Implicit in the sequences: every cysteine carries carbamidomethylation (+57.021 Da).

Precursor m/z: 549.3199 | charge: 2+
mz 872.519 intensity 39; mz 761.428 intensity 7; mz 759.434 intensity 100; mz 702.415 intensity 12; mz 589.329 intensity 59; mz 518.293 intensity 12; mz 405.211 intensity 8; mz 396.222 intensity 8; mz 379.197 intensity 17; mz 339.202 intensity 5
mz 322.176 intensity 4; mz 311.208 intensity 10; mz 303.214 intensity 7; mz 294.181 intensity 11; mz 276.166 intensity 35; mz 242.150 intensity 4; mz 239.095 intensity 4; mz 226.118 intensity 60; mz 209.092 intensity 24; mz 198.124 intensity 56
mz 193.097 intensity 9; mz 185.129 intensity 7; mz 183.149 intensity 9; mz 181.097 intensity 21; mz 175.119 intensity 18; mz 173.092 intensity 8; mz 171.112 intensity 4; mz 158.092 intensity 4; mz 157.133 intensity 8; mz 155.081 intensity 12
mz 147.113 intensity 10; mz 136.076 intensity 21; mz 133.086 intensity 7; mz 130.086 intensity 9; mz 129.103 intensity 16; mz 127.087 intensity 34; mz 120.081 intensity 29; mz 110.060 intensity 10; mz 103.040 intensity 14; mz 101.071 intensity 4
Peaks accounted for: 175.119 [y(1)+ +R], 276.166 [y(2)+ +T], 405.211 [y(3)+ +E], 518.293 [y(4)+ +L], 589.329 [y(5)+ +A], 702.415 [y(6)+ +I], 759.434 [y(7)+ +G], 872.519 [y(8)+ +I], 155.081 [b(1)+ +[Delta:H(2)C(2)]-Q], 226.118 [b(2)+ +A], 339.202 [b(3)+ +I], 396.222 [b(4)+ +G], 158.092 [y(1)-NH3+], 209.092 [b(2)-NH3+], 322.176 [b(3)-NH3+], 379.197 [b(4)-NH3+], 127.087 [a(1)+], 198.124 [a(2)+], 311.208 [a(3)+], 157.133 [internal-AI-CO], 171.112 [internal-IG], 185.129 [internal-AI], 242.150 [internal-AIG], 101.071 [imm Q]
Proposed peptide: [Delta:H(2)C(2)]-QAIGIALETR, 80%
Precursor neutral mass: 1096.625 Da

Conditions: Source species: Homo sapiens. Proteolysis: trypsin. These are HCD spectra acquired on Q Exactive.